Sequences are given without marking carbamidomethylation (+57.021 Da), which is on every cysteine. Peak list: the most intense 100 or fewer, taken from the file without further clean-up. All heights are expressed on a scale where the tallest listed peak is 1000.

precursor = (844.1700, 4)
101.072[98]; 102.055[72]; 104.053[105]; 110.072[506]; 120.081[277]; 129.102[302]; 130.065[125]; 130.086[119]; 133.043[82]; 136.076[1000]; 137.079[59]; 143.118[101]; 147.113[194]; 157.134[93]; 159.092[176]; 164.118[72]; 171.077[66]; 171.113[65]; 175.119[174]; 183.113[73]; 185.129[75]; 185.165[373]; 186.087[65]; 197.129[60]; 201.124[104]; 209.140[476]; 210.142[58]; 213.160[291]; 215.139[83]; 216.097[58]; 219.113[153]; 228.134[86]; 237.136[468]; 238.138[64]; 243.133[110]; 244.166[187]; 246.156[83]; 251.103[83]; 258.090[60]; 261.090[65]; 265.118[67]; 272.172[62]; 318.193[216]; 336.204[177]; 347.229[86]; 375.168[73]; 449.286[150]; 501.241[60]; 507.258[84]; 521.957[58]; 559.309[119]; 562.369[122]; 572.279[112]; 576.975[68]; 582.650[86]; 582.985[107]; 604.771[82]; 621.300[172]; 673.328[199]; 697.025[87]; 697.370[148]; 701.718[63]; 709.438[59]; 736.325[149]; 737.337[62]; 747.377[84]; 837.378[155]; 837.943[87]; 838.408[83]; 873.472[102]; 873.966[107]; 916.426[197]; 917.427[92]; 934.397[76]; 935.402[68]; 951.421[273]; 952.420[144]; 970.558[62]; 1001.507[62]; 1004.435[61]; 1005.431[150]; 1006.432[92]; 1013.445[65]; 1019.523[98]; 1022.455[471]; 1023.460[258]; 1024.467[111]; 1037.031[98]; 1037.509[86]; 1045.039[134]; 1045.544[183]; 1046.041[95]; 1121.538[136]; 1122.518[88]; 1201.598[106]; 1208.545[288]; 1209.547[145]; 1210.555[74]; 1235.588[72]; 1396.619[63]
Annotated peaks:
- 101.072: immonium Q
- 102.055: immonium E
- 110.072: immonium H
- 120.081: immonium F
- 129.102: y1-H2O+
- 130.086: y1-NH3+
- 133.043: immonium C(cam)
- 136.076: immonium Y
- 137.079: immonium Y iso1
- 143.118: LG-CO internal
- 147.113: y1+
- 157.134: AL-CO internal
- 171.113: LG internal
- 183.113: SL-H2O internal
- 185.129: AL internal
- 185.165: VI-CO internal
- 186.087: GQ internal
- 201.124: SL internal
- 209.140: a2+
- 210.142: a2+ iso1
- 213.160: VI internal
- 216.097: NT internal
- 228.134: LGG internal
- 237.136: b2+
- 238.138: b2+ iso1
- 318.193: b3-H2O+
- 336.204: b3+
- 347.229: y3+
- 449.286: b4+
- 507.258: y4+
- 562.369: b5+
- 582.650: b16+++
- 582.985: b16+++ iso1
- 621.300: y5+
- 697.025: b19+++
- 709.438: b6+
- 736.325: y6+
- 837.378: y7+
- 837.943: b15++
- 873.472: b16++
- 873.966: b16++ iso1
- 934.397: y8-NH3+
- 935.402: y8-NH3+ iso1
- 951.421: y8+
- 952.420: y8+ iso1
- 1004.435: y9-H2O+
- 1005.431: y9-NH3+
- 1006.432: y9-NH3+ iso1
- 1022.455: y9+
- 1023.460: y9+ iso1
- 1024.467: y9+ iso2
- 1045.039: b19++
- 1045.544: b19++ iso1
- 1046.041: b19++ iso2
- 1121.538: y10+
Top candidate: HVVILFTHKEDLGGQALDDYVANTDNCSLK at M+1
Confidence: probable, 90%
Modified residues: only the fixed ones
Matched intensity: 67%
Bonds covered: 17 of 29
Measured neutral mass: 3372.651 Da (M+1 peak)

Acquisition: Species sampled: Homo sapiens. Proteolysis: trypsin. Fragmentation type: HCD.